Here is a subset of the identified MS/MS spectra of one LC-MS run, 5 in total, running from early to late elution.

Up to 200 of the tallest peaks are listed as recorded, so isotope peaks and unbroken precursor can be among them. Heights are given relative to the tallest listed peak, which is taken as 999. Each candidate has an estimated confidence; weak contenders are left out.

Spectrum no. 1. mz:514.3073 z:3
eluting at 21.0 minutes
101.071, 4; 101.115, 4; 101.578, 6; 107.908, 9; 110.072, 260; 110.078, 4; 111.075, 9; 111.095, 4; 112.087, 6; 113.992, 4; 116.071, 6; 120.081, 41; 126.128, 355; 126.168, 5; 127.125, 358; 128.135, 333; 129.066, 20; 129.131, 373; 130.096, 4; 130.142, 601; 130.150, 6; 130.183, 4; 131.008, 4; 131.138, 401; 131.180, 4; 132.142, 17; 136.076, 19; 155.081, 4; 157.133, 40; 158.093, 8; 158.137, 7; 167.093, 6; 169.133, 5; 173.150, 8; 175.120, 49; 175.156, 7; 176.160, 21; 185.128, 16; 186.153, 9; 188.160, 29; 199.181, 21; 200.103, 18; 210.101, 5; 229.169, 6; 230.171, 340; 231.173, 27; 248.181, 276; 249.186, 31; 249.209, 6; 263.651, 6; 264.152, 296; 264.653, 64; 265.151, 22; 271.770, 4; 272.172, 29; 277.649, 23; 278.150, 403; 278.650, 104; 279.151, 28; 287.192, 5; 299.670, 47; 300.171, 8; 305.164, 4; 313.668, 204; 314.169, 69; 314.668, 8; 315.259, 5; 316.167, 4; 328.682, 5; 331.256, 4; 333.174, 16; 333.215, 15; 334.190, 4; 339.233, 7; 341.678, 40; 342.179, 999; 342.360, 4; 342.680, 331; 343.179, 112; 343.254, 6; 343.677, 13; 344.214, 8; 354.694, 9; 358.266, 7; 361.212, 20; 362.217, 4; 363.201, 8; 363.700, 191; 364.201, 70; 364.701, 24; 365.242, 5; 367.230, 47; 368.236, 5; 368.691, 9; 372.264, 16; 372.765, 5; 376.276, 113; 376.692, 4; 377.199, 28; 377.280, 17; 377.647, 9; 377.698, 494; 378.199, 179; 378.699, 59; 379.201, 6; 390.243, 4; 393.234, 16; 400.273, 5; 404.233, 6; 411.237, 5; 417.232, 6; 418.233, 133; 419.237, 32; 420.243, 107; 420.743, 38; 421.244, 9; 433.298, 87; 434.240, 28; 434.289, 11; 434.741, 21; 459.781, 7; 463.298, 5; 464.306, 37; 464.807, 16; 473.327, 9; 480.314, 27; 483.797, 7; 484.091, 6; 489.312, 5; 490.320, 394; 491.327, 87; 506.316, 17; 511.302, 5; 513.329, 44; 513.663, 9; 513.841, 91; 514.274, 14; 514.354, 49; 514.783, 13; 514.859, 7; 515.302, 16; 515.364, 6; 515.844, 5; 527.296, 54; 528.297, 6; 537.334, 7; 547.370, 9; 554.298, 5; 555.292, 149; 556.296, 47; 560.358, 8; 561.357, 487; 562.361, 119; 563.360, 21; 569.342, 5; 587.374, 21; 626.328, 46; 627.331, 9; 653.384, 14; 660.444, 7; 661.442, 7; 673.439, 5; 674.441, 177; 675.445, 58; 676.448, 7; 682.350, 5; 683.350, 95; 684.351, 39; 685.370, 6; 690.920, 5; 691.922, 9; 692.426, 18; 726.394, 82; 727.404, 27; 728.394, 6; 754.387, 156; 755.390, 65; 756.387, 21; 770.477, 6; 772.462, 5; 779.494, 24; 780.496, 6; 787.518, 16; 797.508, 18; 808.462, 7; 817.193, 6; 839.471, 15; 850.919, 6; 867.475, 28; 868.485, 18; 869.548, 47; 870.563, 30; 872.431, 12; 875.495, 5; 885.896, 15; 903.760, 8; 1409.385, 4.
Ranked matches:
- [+229.1629]-MGHAGAIIAGGK[+229.1629] | 99%
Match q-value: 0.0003; Precursor neutral mass: 1539.900 Da; Order not shown by the fragments: none
Labelled peaks:
- b5++, 342.179
- tag reporter, 130.142
- b6++, 377.698
- y4, 561.357
- b3++, 278.150
- tag reporter, 131.138
- y3, 490.320
- tag reporter, 129.131
- tag reporter, 127.125
- tag reporter, 126.128
- intact tag, 230.171
- tag reporter, 128.135
- b5++ isotope, 342.680
- Imm-H, 110.072
- b4++, 313.668
- b6++ isotope, 378.199
- y5, 674.441
- b6, 754.387
- b3, 555.292
- b2, 418.233
- y4 isotope, 562.361
- y1, 376.276
- b5++ 2nd isotope, 343.179
- b3++ isotope, 278.650
- b5, 683.350
- y3 isotope, 491.327
- y2, 433.298
- a6, 726.394
- b4++ isotope, 314.169
- b6 isotope, 755.390
- b6++ 2nd isotope, 378.699
- y5 isotope, 675.445
- a3, 527.296
- b3 isotope, 556.296
- b4, 626.328
- internal AI-CO, 157.133
- b5 isotope, 684.351
- b2 isotope, 419.237
- b7++, 434.240
- b7, 867.475
- b3++ 2nd isotope, 279.151
- intact tag isotope, 231.173
- a6 isotope, 727.404
- b7++ isotope, 434.741
- b6 2nd isotope, 756.387
- y4 2nd isotope, 563.360
- internal AG, 129.066
- b1, 361.212
- b7 isotope, 868.485
- internal AGA, 200.103
- tag reporter isotope, 132.142
- y1 isotope, 377.280
- internal AI, 185.128
- y6, 787.518
- b5-H2O++, 333.174
- a1, 333.215
- a7, 839.471
- Imm-H isotope, 111.075
- b4 isotope, 627.331
- b6-H2O++, 368.691
- b4++ 2nd isotope, 314.668
- internal AI-CO isotope, 158.137
- y5 2nd isotope, 676.448
- y1-H2O, 358.266
- a3 isotope, 528.297
- b6++ 3rd isotope, 379.201
- b1 isotope, 362.217
- internal AG-CO, 101.071

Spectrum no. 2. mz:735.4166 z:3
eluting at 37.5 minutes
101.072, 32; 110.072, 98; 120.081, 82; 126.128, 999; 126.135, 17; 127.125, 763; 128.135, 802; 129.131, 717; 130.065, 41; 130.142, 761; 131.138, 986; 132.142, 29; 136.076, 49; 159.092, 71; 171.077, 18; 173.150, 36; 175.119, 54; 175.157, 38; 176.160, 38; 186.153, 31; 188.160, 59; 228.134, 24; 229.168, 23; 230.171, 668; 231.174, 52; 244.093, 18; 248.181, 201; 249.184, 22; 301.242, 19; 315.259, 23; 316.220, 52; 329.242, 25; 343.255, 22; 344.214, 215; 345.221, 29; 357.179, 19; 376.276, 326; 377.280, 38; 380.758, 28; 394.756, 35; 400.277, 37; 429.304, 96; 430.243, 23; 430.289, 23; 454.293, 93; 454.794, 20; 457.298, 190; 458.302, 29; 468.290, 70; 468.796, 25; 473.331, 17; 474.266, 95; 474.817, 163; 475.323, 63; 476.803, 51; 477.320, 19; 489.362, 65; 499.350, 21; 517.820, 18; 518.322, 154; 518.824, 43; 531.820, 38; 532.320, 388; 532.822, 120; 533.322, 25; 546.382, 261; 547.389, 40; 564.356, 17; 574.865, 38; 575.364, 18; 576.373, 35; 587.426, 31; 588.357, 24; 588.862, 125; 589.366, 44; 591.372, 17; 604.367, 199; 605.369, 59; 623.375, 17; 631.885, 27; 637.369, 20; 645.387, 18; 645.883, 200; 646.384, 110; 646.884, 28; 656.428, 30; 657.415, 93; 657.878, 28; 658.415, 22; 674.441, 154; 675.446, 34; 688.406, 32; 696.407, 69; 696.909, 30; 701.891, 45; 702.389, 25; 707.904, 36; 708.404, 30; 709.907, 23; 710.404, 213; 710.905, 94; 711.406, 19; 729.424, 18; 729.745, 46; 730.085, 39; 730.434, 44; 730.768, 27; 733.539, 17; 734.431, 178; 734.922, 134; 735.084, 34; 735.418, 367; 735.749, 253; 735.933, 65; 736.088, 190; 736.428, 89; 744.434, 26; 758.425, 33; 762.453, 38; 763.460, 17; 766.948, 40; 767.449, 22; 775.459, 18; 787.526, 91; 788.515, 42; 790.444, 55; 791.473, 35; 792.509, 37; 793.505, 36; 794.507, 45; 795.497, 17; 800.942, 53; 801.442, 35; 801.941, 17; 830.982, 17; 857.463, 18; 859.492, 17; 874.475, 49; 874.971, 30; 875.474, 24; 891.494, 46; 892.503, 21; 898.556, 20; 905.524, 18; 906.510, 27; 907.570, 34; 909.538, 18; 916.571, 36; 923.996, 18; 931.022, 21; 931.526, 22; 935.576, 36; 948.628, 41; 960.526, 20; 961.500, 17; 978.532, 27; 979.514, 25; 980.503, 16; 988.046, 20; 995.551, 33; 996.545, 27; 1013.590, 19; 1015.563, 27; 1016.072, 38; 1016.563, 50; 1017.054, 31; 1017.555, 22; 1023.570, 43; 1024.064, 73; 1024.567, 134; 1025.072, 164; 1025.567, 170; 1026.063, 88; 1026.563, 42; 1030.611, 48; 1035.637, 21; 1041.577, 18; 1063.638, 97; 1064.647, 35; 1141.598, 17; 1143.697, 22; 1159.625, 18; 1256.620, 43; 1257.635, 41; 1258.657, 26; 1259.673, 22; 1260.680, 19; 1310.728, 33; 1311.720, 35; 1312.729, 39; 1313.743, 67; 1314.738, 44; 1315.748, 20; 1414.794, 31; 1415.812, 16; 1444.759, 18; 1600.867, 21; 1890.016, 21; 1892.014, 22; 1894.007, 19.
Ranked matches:
- [+229.1629]-NLFWTSYDTNK[+229.1629]K[+229.1629] | 99%
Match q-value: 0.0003; Precursor neutral mass: 2203.228 Da; Order not shown by the fragments: T9-N10
Labelled peaks:
- tag reporter, 126.128
- tag reporter, 131.138
- tag reporter, 128.135
- tag reporter, 127.125
- tag reporter, 130.142
- tag reporter, 129.131
- intact tag, 230.171
- p+++, 735.418
- y1, 376.276
- p+++ isotope, 735.749
- b1, 344.214
- b3, 604.367
- b2, 457.298
- p+++ 2nd isotope, 736.088
- y4++, 474.817
- y5, 1063.638
- a2, 429.304
- p+++ 3rd isotope, 736.428
- Imm-F, 120.081
- Imm-W, 159.092
- y7, 1313.743
- y4++ isotope, 475.323
- b3 isotope, 605.369
- b4, 790.444
- y9++, 800.942
- a1, 316.220
- intact tag isotope, 231.174
- y10++, 874.475
- Imm-Y, 136.076
- p-NH3+++, 729.745
- b5, 891.494
- y7 isotope, 1314.738
- b8, 1256.620
- b8 isotope, 1257.635
- y4, 948.628
- p-NH3+++ isotope, 730.085
- y1 isotope, 377.280
- a4, 762.453
- y8++, 707.904
- y5 isotope, 1064.647
- a3, 576.373
- y9++ isotope, 801.442
- y8, 1414.794
- y8++ isotope, 708.404
- y10++ isotope, 874.971
- tag reporter isotope, 132.142
- b2 isotope, 458.302
- b6, 978.532
- y10++ 2nd isotope, 875.474
- y11++ isotope, 931.526
- y9, 1600.867
- y11++, 931.022
- b5 isotope, 892.503
- y7 2nd isotope, 1315.748
- b6-H2O, 960.526
- p-H2O+++, 729.424
- y2, 733.539
- tag reporter, 126.135
- a4 isotope, 763.460
- y9++ 2nd isotope, 801.941
- b7, 1141.598
- b6-NH3, 961.500

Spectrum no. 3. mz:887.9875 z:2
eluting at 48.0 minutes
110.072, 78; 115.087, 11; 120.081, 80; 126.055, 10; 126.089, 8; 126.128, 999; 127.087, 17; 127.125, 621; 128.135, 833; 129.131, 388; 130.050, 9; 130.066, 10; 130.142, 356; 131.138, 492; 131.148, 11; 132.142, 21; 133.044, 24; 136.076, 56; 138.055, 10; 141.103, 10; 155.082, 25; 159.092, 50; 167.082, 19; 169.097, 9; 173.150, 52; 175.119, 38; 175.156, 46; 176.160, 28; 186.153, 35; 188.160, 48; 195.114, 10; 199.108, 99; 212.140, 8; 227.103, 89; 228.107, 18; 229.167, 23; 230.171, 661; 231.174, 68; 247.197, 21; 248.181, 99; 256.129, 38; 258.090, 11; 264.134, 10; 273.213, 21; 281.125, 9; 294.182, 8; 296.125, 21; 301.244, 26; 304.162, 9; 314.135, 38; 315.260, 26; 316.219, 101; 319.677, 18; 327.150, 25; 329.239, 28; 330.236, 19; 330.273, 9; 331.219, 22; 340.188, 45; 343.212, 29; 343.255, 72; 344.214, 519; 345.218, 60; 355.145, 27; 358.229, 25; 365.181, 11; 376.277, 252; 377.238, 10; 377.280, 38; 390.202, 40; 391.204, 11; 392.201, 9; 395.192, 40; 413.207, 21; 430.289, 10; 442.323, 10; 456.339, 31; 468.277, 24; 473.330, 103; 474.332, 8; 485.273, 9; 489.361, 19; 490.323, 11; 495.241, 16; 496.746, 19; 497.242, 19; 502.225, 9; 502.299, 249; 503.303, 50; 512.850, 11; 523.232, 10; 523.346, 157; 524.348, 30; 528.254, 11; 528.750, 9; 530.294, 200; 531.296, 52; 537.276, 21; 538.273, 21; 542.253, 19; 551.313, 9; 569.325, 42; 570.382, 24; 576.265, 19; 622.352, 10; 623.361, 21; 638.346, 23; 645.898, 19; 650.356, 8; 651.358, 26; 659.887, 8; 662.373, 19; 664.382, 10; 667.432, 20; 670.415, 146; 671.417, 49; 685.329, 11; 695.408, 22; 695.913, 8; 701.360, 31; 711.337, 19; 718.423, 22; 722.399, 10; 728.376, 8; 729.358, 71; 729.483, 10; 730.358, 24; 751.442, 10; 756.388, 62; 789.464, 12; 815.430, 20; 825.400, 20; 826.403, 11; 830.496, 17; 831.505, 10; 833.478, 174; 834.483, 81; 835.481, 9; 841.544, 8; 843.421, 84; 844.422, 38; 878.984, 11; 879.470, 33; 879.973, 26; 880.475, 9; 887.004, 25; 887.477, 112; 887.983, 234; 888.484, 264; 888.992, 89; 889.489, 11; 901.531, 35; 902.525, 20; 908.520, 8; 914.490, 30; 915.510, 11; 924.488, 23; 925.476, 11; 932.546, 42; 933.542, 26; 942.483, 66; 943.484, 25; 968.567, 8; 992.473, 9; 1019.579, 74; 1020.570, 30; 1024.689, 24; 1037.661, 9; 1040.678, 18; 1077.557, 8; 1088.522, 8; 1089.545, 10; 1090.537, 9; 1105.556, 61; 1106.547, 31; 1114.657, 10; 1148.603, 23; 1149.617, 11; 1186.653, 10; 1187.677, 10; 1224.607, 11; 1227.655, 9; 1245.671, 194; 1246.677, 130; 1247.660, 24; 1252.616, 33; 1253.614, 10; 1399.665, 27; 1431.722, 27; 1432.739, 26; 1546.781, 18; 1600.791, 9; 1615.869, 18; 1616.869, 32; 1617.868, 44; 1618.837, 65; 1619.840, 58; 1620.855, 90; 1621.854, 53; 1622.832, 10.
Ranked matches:
- [+229.1629]-NWPESVYFFK[+229.1629] | 99%
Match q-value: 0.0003; Precursor neutral mass: 1773.960 Da; Order not shown by the fragments: P3-E4
Labelled peaks:
- tag reporter, 126.128
- tag reporter, 128.135
- intact tag, 230.171
- tag reporter, 127.125
- b1, 344.214
- tag reporter, 131.138
- tag reporter, 129.131
- tag reporter, 130.142
- p++ isotope, 888.484
- y1, 376.277
- a2, 502.299
- p++, 887.983
- b2, 530.294
- y8, 1245.671
- y4, 833.478
- y2, 523.346
- y3, 670.415
- y8 isotope, 1246.677
- a1, 316.219
- internal PE-CO, 199.108
- p++ 2nd isotope, 888.992
- internal PE, 227.103
- b5, 843.421
- y4 isotope, 834.483
- Imm-F, 120.081
- y6, 1019.579
- intact tag isotope, 231.174
- b6, 942.483
- b4, 756.388
- b7, 1105.556
- b1 isotope, 345.218
- Imm-Y, 136.076
- b2 isotope, 531.296
- a2 isotope, 503.303
- Imm-W, 159.092
- y3 isotope, 671.417
- y5, 932.546
- b5 isotope, 844.422
- y1 isotope, 377.280
- internal PES, 314.135
- p-NH3++, 879.470
- b8, 1252.616
- y2 isotope, 524.348
- a6, 914.490
- y5 isotope, 933.542
- p-NH3++ isotope, 879.973
- b6 isotope, 943.484
- b6-H2O, 924.488
- tag reporter isotope, 132.142
- internal PESV, 413.207
- internal PES-H2O, 296.125
- a5, 815.430
- internal SVYF, 497.242
- internal PESVY, 576.265
- internal PE isotope, 228.107
- tag reporter, 131.148
- p++ 3rd isotope, 889.489
- p-H2O++, 878.984
- b8 isotope, 1253.614
- y4 2nd isotope, 835.481
- p-NH3++ 2nd isotope, 880.475
- y8-H2O, 1227.655
- b7-NH3, 1088.522
- a7, 1077.557

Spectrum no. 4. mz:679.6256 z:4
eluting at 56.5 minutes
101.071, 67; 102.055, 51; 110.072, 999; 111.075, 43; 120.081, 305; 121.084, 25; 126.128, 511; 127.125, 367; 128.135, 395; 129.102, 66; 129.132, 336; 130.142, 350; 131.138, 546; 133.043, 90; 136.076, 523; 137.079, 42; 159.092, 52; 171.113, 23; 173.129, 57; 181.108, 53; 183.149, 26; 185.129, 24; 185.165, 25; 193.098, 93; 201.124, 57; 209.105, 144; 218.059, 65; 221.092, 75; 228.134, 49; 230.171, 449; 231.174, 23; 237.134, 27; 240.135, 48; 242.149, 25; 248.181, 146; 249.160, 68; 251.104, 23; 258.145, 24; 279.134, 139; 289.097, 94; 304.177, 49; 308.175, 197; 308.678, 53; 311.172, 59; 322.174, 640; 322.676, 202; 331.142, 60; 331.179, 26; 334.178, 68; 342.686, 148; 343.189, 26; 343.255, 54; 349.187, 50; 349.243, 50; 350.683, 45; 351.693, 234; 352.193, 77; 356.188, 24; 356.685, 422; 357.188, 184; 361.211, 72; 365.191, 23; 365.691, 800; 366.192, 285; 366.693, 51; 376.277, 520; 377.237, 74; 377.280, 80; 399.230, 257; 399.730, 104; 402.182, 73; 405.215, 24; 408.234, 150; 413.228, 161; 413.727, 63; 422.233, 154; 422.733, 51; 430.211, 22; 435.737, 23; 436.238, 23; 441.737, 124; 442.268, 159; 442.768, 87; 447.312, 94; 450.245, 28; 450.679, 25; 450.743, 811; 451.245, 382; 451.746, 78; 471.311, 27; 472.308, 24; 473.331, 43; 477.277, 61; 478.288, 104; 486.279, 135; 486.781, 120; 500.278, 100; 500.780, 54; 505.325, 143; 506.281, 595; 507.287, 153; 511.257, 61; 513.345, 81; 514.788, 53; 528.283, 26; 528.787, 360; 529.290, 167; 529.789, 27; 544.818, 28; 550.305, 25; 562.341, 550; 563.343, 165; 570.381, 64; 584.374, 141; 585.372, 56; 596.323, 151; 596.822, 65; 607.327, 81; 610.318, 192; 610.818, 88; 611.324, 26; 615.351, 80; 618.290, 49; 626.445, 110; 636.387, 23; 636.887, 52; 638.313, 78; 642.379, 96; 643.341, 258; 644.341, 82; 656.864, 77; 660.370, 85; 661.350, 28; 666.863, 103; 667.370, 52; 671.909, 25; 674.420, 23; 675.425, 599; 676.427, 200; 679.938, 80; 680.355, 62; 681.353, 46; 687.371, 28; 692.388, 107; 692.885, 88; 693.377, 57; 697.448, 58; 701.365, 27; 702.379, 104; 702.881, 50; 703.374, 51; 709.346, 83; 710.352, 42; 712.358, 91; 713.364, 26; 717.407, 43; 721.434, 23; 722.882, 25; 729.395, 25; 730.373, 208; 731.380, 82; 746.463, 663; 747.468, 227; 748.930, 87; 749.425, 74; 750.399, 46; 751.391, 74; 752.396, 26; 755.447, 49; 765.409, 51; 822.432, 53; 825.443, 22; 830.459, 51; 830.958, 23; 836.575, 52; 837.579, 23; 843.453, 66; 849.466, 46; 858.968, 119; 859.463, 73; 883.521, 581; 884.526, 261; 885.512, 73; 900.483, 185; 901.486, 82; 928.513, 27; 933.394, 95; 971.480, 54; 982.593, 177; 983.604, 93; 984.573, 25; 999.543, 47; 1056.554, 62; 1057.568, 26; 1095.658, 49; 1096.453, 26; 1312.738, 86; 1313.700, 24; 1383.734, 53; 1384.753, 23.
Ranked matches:
- [+229.1629]-FEHSLGVGYLAGC[+57.0215]LVHALGEK[+229.1629] | 99%
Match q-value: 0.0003; Precursor neutral mass: 2714.473 Da; Order not shown by the fragments: G12-C13
Labelled peaks:
- Imm-H, 110.072
- b6++, 450.743
- b4++, 365.691
- y5, 746.463
- b3++, 322.174
- y4, 675.425
- b2, 506.281
- y6, 883.521
- y3, 562.341
- tag reporter, 131.138
- Imm-Y, 136.076
- y1, 376.277
- tag reporter, 126.128
- intact tag, 230.171
- b4-H2O++, 356.685
- tag reporter, 128.135
- b6++ isotope, 451.245
- tag reporter, 127.125
- b8++, 528.787
- tag reporter, 130.142
- tag reporter, 129.132
- Imm-F, 120.081
- b4++ isotope, 366.192
- y6 isotope, 884.526
- b3, 643.341
- y5 isotope, 747.468
- b4, 730.373
- b3++ isotope, 322.676
- y4 isotope, 676.427
- internal VHA, 308.175
- b9++, 610.318
- b6, 900.483
- b4-H2O++ isotope, 357.188
- y7, 982.593
- b8++ isotope, 529.290
- y3 isotope, 563.343
- b5-H2O++, 413.228
- y6++, 442.268
- b5++, 422.233
- b2 isotope, 507.287
- internal HA, 209.105
- y2, 505.325
- b6-H2O++, 441.737
- y14++, 858.968
- y11++, 692.388
- a2, 478.288
- b11++, 702.379
- b10++, 666.863
- b7++, 500.278
- internal AGC[+57.0215], 289.097
- y7 isotope, 983.604
- internal GY-CO, 193.098
- b4-H2O, 712.358
- Imm-C(cam), 133.043
- b9++ isotope, 610.818
- y11++ isotope, 692.885
- y12++, 748.930
- y6++ isotope, 442.768
- y10, 1312.738
- b3 isotope, 644.341
- b6 isotope, 901.486
- b4 isotope, 731.380
- a3, 615.351
- y1 isotope, 377.280
- b6++ 2nd isotope, 451.746
- y10++, 656.864
- internal GY, 221.092
- b1, 377.237
- y12++ isotope, 749.425
- internal LAGC[+57.0215], 402.182
- y14++ isotope, 859.463
- internal GYL, 334.178
- b5, 843.453
- internal GC[+57.0215], 218.059
- b5-H2O++ isotope, 413.727
- b8, 1056.554
- internal GC[+57.0215]L, 331.142
- internal SL-CO, 173.129
- b11-H2O++, 693.377
- internal SL, 201.124
- b7++ isotope, 500.780
- internal HA-CO, 181.108
- b10++ isotope, 667.370
- b4++ 2nd isotope, 366.693
- b5++ isotope, 422.733
- y13++, 830.459
- Imm-E, 102.055
- a1, 349.243
- b11++ isotope, 702.881
- y8, 1095.658
- internal SLG-H2O, 240.135
- b7, 999.543
- Imm-H isotope, 111.075
- Imm-Y isotope, 137.079
- y16-NH3++, 928.513
- internal VH, 237.134
- b8++ 2nd isotope, 529.789
- b4-H2O isotope, 713.364
- b9++ 2nd isotope, 611.324
- Imm-F isotope, 121.084
- internal LAG, 242.149
- internal LA, 185.129
- internal SLG, 258.145
- internal GYLA, 405.215
- internal LG, 171.113
- y13++ isotope, 830.958
- intact tag isotope, 231.174
- internal GC[+57.0215]LV, 430.211
- b5-H2O, 825.443

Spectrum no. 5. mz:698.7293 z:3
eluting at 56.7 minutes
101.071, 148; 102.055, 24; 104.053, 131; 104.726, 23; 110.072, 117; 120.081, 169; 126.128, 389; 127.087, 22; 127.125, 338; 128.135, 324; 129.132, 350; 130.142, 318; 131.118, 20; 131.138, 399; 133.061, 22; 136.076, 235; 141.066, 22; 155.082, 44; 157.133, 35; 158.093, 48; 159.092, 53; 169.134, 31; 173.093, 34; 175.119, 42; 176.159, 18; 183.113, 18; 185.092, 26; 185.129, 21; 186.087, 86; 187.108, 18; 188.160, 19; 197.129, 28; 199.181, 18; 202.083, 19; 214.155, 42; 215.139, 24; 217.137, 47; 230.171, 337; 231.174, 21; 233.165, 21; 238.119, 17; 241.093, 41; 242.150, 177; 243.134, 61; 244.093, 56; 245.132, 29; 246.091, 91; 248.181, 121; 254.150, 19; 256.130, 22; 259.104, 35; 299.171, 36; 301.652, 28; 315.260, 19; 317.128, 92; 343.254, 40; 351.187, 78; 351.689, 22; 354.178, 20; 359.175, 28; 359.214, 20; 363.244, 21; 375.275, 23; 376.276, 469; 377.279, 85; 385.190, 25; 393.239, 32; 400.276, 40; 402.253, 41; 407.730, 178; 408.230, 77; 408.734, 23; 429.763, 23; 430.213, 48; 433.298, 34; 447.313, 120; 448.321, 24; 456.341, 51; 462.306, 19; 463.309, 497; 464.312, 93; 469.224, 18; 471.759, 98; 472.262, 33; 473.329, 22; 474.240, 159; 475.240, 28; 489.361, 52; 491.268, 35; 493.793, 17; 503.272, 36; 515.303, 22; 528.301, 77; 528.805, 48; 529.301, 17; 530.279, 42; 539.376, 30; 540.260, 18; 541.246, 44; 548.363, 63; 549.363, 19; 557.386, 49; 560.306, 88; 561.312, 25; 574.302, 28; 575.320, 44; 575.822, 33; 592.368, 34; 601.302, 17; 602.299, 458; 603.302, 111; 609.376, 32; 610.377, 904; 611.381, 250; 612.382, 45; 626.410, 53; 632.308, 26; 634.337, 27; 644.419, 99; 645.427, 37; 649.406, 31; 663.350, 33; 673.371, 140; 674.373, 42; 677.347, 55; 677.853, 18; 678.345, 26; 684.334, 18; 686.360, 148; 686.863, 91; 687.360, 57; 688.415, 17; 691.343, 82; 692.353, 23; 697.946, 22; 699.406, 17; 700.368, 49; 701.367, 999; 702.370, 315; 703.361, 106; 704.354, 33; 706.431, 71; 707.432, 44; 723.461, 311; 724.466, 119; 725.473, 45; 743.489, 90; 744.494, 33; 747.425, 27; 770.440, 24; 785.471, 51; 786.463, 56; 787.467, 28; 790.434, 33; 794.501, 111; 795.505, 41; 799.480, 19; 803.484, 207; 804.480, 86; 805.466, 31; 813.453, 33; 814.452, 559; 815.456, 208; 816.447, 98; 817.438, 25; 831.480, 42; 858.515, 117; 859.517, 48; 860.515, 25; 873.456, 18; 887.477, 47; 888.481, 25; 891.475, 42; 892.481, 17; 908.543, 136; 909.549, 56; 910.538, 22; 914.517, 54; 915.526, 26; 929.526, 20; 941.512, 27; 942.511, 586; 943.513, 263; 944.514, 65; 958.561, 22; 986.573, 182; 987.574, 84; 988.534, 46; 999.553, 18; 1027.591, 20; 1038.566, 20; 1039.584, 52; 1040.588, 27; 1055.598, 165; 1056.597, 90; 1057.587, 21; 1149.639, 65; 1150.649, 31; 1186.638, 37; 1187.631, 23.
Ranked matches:
- [+229.1629]-EDQVIQLMNAIFSK[+229.1629] | 99%
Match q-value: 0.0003; Precursor neutral mass: 2093.166 Da; Order not shown by the fragments: none
Labelled peaks:
- b4, 701.367
- y3, 610.377
- b6, 942.511
- b5, 814.452
- y2, 463.309
- y1, 376.276
- b3, 602.299
- tag reporter, 131.138
- tag reporter, 126.128
- tag reporter, 129.132
- tag reporter, 127.125
- intact tag, 230.171
- tag reporter, 128.135
- tag reporter, 130.142
- b4 isotope, 702.370
- y4, 723.461
- b6 isotope, 943.513
- y3 isotope, 611.381
- b5 isotope, 815.456
- internal IQ, 242.150
- Imm-F, 120.081
- b7, 1055.598
- b2, 474.240
- Imm-Q, 101.071
- a4, 673.371
- y6, 908.543
- Imm-M, 104.053
- y4 isotope, 724.466
- b3 isotope, 603.302
- y5, 794.501
- y2 isotope, 464.312
- internal MNA, 317.128
- internal MN, 246.091
- b7 isotope, 1056.597
- internal NA, 186.087
- y1 isotope, 377.279
- y4-NH3, 706.431
- b6 2nd isotope, 944.514
- y6 isotope, 909.549
- internal DQ, 244.093
- a6, 914.517
- y7, 1039.584
- internal NA-CO, 158.093
- internal LMNA, 430.213
- internal LM-CO, 217.137
- y4 2nd isotope, 725.473
- y3 2nd isotope, 612.382
- y4-NH3 isotope, 707.432
- a4 isotope, 674.373
- internal IQ-CO, 214.155
- y5 isotope, 795.505
- b8, 1186.638
- internal NAI, 299.171
- internal AI-CO, 157.133
- y3-H2O, 592.368
- internal LM, 245.132
- internal LMN, 359.175
- b2 isotope, 475.240
- a3, 574.302
- y7 isotope, 1040.588
- a6 isotope, 915.526
- Imm-E, 102.055
- b8 isotope, 1187.631
- internal AI, 185.129
- intact tag isotope, 231.174
- b7-NH3, 1038.566
- b1, 359.214
- b4-NH3, 684.334

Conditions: Sample organism: Homo sapiens. Recorded for this sample: run type: fraction series; material: synovial tissue; mixed groups: rheumatoid arthritis pools and osteoarthritis pools; extract: high pH reversed-phase peptide fraction. The proteins had been digested by trypsin. The mass spectrometer used was Q Exactive, with HCD as the fragmentation method.